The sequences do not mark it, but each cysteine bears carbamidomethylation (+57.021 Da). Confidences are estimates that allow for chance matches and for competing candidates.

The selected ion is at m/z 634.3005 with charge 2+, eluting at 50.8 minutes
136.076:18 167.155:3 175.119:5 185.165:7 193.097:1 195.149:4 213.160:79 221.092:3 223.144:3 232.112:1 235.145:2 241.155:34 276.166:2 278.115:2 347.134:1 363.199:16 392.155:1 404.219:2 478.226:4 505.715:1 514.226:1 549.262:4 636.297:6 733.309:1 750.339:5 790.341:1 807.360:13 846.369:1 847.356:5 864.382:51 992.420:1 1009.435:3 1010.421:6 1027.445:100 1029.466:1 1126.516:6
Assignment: [Acetyl]-VVYGGNSADSTR
Estimated confidence: 75%
Also possible: something else 25%
Identified fragments:
Imm-Y	136.076
y1	175.119
internal YG-CO	193.097
a2	213.160
internal YG	221.092
b2-H2O	223.144
b2	241.155
y2	276.166
internal YGG	278.115
y3	363.199
internal YGGN	392.155
b3	404.219
y4	478.226
y10-NH3(2+)	505.715
y10(2+)	514.226
y5	549.262
y6	636.297
y7-NH3	733.309
y7	750.339
y8-NH3	790.341
y8	807.360
y9-H2O	846.369
y9-NH3	847.356
y9	864.382
y10-H2O	1009.435
y10-NH3	1010.421
y10	1027.445
y11	1126.516

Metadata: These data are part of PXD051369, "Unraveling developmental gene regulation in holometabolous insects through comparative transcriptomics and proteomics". Sample species: Bombyx mori. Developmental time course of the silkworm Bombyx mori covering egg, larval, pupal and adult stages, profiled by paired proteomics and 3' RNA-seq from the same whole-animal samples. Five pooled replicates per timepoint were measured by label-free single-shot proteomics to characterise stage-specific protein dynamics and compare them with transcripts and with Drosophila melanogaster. Sample conditions: material: whole animal; time: egg, freshly laid (white); stage: egg. For digestion, trypsin was used. Instrument and fragmentation method: Orbitrap Exploris 480, HCD.